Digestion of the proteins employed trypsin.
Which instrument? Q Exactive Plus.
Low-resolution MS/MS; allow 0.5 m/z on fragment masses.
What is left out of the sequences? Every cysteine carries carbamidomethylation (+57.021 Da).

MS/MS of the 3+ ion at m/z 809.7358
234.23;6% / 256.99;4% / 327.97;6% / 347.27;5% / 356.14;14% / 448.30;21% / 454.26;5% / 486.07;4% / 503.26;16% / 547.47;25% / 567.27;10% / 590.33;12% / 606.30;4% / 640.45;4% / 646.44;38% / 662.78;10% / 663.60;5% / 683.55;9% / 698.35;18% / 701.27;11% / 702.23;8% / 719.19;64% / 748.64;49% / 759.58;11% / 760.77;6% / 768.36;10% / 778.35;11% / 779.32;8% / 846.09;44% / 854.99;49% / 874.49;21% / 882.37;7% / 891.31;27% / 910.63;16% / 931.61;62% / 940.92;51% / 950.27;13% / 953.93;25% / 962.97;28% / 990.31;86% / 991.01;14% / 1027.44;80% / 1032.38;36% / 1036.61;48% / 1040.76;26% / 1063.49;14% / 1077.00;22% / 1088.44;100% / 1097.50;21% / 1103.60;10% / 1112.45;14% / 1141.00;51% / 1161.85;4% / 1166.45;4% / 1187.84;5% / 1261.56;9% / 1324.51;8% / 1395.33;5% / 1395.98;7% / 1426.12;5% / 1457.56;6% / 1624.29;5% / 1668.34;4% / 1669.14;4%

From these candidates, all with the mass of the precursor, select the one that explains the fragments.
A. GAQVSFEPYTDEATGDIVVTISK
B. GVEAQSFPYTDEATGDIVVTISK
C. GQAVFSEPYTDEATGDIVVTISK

GQAVFSEPYTDEATGDIVVTISK, option C. Matched b and y ions stand at 19 for A, 15 for B and 21 for C.

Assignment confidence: firm
Assigned peaks:
234.23  y2
256.99  b3
347.27  y3
356.14  b4
448.30  y4
503.26  b5
547.47  y5
590.33  b6
646.44  y6
662.78  b12^2+
698.35  b13^2+
701.27  b7-18
748.64  b14^2+
759.58  y7
760.77  y7 iso1
768.36  b15-18^2+
846.09  y16-18^2+
854.99  y16^2+
874.49  y8
882.37  b17-18^2+
891.31  b17^2+
910.63  y17-18^2+
931.61  y9
940.92  b18^2+
953.93  y18-18^2+
962.97  y18^2+
990.31  b19^2+
1036.61  y19^2+
1040.76  b20^2+
1063.49  b10-17
1077.00  y20-18^2+
1088.44  b21-18^2+
1097.50  b21^2+
1103.60  y11
1141.00  b22^2+
1324.51  b12